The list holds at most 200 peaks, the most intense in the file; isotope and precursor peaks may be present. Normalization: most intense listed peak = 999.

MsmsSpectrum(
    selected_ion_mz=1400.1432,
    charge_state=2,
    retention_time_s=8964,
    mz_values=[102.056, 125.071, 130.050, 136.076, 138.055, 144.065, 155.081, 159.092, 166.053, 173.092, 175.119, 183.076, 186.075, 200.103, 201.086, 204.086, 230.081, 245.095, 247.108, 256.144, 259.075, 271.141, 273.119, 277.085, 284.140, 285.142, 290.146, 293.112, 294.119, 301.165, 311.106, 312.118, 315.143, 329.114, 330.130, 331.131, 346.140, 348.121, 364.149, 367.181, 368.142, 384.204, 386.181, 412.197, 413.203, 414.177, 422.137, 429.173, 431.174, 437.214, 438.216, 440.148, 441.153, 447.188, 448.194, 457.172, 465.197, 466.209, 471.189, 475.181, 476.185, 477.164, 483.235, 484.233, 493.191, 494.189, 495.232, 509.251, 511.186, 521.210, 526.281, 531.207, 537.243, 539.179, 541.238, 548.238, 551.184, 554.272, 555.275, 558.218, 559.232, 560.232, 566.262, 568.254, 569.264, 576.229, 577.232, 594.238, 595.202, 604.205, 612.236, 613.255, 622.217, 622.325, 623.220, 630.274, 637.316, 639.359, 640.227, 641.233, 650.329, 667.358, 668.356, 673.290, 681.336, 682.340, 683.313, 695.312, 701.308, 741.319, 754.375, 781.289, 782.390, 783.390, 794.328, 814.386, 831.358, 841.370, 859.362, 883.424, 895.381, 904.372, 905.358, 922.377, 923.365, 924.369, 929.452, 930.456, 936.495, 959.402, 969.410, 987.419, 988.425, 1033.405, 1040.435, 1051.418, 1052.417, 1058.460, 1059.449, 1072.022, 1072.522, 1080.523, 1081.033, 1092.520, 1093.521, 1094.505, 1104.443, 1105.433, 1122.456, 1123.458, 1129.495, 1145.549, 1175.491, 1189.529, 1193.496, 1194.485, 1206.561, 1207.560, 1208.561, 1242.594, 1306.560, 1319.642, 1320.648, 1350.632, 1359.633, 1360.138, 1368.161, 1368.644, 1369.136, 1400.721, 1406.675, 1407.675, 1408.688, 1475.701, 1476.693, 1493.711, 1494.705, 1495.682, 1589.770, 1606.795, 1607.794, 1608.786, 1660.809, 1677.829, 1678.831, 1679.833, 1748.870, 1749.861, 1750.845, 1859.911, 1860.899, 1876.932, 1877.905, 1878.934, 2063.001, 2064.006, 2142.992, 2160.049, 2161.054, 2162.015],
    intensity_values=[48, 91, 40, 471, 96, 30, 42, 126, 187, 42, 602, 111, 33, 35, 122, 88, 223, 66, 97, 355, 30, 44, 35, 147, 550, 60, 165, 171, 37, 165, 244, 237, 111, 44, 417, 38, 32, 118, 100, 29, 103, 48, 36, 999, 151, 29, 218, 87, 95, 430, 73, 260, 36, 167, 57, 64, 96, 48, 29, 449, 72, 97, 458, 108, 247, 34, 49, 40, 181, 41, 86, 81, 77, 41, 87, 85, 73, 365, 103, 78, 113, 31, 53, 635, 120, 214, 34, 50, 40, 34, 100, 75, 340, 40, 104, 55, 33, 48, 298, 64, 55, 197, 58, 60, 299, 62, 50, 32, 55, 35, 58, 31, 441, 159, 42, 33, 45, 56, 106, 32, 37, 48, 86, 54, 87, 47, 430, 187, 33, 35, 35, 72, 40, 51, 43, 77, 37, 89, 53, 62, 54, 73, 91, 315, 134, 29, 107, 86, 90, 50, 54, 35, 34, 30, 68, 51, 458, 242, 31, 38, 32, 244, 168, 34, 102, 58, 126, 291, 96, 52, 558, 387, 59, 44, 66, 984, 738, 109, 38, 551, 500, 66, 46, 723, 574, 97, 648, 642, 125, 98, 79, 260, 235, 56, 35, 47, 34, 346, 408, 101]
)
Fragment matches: 412.197 -> int. PWQ | 1493.711 -> y_12 | 1494.705 -> y_12 13C | 1677.829 -> y_14 | 1748.870 -> y_15 | 1749.861 -> y_15 13C | 568.254 -> y_4 | 175.119 -> y_1 | 1678.831 -> y_14 13C | 1406.675 -> y_11 | 1606.795 -> y_13 | 284.140 -> int. PW | 1607.794 -> y_13 13C | 136.076 -> imm Y | 483.235 -> int. PWQA | 1206.561 -> y_9 | 475.181 -> b_4-H2O | 782.390 -> y_6 | 437.214 -> y_3 | 929.452 -> y_7 | 330.130 -> b_3 | 2161.054 -> y_18 13C | 1407.675 -> y_11 13C | 554.272 -> int. PWQAA | 256.144 -> int. PW-CO | 2160.049 -> y_18 | 622.217 -> b_5-H2O | 1092.520 -> y_8 | 681.336 -> y_5 | 640.227 -> b_5 | 1876.932 -> y_16 | 440.148 -> int. EYM(+15.99) | 493.191 -> b_4 | 1319.642 -> y_10 | 311.106 -> int. YM(+15.99) | 1207.560 -> y_9 13C | 312.118 -> b_3-H2O | 422.137 -> int. EYM(+15.99)-H2O | 576.229 -> b_5-CH4SO | 667.358 -> int. PWQAAL | 930.456 -> y_7 13C | 511.186 -> int. AEYM(+15.99) | 293.112 -> int. EY | 1320.648 -> y_10 13C | 290.146 -> y_2 | 783.390 -> y_6 13C | 413.203 -> int. PWQ 13C | 1093.521 -> y_8 13C | 159.092 -> imm W | 201.086 -> b_2 | 559.232 -> int. M(+15.99)PWQ | 315.143 -> int. WQ | 183.076 -> b_2-H2O | 1104.443 -> b_9-H2O | 859.362 -> b_7-CH4SO | 623.220 -> b_5-H2O 13C | 555.275 -> int. PWQAA 13C | 364.149 -> int. AEY | 612.236 -> a_5 | 1859.911 -> y_16-NH3 | 1679.833 -> y_14 13C2 | 465.197 -> a_4 | 431.174 -> int. M(+15.99)PW | 1081.033 -> y_18++ 13C | 1122.456 -> b_9 | 1058.460 -> b_9-CH4SO | 923.365 -> b_7 | 905.358 -> b_7-H2O | 1105.433 -> b_9-NH3 | 1860.899 -> y_16-NH3 13C | 1051.418 -> b_8 | 1080.523 -> y_18++ | 438.216 -> y_3 13C | 987.419 -> b_8-CH4SO | 476.185 -> b_4-H2O 13C | 1193.496 -> b_10 | 1608.786 -> y_13 13C2 | 245.095 -> int. M(+15.99)P | 1476.693 -> y_12-NH3 | 641.233 -> b_5 13C | 682.340 -> y_5 13C | 1072.022 -> y_18-NH3++ | 285.142 -> int. PW 13C | 1408.688 -> y_11 13C2 | 668.356 -> int. PWQAAL 13C | 1072.522 -> y_18-NH3++ 13C | 1129.495 -> b_10-CH4SO | 1033.405 -> b_8-H2O | 594.238 -> int. YM(+15.99)PW | 1123.458 -> b_9 13C | 102.056 -> a_1 | 924.369 -> b_7 13C | 2064.006 -> y_17 13C | 1660.809 -> y_14-NH3 | 1475.701 -> y_12-H2O | 271.141 -> int. QAA | 173.092 -> a_2 | 988.425 -> b_8-CH4SO 13C | 331.131 -> b_3 13C | 1589.770 -> y_13-NH3 | 1052.417 -> b_8 13C | 386.181 -> int. WQA | 441.153 -> int. EYM(+15.99) 13C | 2063.001 -> y_17 | 273.119 -> y_2-NH3 | 200.103 -> int. QA | 1145.549 -> y_19-NH3++ | 1175.491 -> b_10-H2O | 577.232 -> b_5-CH4SO 13C | 346.140 -> int. AEY-H2O | 1306.560 -> b_11 | 1208.561 -> y_9 13C2 | 560.232 -> int. M(+15.99)PWQ 13C | 1189.529 -> y_9-NH3
First choice: EAEYM(+15.99)PWQAALSSLNYFTLMFDR
Probability: 0.99
PTMs: oxidation on M5
Calculated monoisotopic mass: 2798.2720 Da
Species: Mus musculus
Neutral mass: 2798.272 Da
Order taken from the database: E1-A2

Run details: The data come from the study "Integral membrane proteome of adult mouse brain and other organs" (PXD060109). The analysed material came from Mus musculus. Sample details: genotype: wild type; material: intestine; extract: integral membrane fraction (carbonate-extracted); time: adult. The proteins underwent trypsin digestion.